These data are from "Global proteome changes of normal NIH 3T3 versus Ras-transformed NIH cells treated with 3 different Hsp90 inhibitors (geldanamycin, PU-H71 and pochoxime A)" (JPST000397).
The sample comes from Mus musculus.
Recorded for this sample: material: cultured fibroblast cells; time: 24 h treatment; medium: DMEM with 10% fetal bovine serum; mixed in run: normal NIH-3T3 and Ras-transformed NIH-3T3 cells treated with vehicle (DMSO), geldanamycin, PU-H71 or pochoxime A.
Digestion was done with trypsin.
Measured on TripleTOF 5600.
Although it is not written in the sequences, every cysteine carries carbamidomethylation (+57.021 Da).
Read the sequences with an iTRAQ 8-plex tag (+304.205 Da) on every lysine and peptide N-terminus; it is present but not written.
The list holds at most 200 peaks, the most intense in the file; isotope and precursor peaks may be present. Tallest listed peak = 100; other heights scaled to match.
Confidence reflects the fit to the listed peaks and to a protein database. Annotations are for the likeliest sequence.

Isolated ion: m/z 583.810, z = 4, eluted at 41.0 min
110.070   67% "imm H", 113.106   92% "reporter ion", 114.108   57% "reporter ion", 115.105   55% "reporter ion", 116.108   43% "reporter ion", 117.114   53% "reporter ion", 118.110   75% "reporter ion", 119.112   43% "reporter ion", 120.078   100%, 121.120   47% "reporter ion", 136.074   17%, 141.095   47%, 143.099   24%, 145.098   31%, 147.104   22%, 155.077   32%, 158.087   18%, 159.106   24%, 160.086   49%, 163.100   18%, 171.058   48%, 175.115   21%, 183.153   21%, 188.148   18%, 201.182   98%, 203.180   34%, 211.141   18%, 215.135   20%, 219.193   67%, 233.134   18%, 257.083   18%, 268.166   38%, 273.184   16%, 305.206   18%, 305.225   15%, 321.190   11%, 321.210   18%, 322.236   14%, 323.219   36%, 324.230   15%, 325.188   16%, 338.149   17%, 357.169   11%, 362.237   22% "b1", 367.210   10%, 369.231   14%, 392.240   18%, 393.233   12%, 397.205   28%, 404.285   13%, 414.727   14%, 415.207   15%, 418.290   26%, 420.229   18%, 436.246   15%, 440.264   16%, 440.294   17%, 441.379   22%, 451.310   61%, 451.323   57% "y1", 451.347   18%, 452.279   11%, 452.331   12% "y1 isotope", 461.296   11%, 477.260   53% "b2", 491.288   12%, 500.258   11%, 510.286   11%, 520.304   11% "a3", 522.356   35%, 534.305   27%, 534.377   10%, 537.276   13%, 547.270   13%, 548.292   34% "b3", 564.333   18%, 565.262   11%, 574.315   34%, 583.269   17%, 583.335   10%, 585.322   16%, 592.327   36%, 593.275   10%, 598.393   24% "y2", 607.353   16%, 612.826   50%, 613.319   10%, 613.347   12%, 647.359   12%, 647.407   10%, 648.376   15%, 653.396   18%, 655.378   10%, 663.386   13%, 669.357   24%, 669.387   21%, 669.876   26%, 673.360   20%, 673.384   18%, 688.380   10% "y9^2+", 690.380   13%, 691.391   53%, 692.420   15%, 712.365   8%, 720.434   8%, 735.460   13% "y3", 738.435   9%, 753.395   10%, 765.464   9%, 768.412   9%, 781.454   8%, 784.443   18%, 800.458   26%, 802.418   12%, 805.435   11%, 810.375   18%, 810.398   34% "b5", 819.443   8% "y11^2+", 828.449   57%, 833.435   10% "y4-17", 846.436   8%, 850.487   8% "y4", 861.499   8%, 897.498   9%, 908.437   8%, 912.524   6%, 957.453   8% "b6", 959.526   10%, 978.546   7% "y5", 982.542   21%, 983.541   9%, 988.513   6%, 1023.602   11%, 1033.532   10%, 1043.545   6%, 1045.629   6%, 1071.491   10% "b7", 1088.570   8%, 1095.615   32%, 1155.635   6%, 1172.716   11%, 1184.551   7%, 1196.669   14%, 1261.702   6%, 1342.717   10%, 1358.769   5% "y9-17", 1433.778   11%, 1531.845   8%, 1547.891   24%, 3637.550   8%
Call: GDAFDFNVALQDHFK
Posterior probability: 90%
Other possibilities: none close
Modified residues: only the fixed ones
Calculated mass: 2331.2109 Da
Matched intensity: 26%
Cleavages seen: 12 of 14
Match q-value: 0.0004
Source protein: Adaptin ear-binding coat-associated protein 2 (Necap2, Q9D1J1)
Position in protein: 113-127
Measured neutral mass: 2331.211 Da
Order not shown by the fragments: V8-L10